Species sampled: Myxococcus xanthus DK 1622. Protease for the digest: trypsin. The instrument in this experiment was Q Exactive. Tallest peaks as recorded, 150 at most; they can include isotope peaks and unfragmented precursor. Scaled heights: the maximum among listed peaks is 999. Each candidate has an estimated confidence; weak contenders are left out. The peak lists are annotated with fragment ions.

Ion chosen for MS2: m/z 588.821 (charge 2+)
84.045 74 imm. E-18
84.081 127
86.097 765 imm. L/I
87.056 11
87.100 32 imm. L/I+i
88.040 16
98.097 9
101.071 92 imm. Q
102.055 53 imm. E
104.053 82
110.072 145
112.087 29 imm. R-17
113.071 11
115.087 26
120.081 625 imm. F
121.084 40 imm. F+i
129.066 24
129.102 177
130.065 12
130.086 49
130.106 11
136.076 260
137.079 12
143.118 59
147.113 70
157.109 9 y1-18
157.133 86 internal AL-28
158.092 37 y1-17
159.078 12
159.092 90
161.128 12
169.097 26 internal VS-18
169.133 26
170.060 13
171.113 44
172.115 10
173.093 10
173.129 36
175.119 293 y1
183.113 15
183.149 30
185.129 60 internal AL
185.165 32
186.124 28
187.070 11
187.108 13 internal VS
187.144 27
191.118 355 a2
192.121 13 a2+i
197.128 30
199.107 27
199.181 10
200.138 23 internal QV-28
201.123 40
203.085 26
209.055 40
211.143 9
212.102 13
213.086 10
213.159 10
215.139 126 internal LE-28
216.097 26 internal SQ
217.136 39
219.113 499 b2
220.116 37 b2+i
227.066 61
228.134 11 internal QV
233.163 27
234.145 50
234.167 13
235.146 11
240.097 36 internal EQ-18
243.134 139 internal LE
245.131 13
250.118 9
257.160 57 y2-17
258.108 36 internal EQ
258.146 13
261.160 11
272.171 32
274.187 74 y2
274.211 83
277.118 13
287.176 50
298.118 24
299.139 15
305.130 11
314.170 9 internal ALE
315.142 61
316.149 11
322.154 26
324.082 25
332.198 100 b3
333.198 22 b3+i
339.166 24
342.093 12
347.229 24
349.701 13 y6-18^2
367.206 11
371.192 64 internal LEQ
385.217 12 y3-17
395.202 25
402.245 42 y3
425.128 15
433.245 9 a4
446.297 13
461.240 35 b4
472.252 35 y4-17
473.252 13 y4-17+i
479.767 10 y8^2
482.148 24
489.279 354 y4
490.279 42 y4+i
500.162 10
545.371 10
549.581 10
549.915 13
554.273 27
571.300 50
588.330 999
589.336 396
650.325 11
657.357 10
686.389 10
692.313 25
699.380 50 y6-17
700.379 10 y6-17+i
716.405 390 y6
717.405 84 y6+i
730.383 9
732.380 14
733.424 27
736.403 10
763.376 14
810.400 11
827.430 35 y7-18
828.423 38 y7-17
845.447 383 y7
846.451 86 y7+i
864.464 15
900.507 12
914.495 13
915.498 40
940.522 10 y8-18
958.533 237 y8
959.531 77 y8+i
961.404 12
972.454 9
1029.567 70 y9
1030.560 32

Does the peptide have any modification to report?
No, nothing to report.

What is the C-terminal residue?
The residue is arginine (R).

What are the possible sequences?
FALEQVSQVR
Assignment confidence: secure
Lower-ranked matches: none found

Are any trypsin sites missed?
No.

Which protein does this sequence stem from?
DUF4340 domain-containing protein (MXAN_0446, Q1DF57), residues 327 to 336.

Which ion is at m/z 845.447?
The signal at m/z 845.447 is annotated y7: the last 7 residues (EQVSQVR), charge 1+.

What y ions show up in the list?
y1, y2, y3, y4, y6, y7, y8 and y9.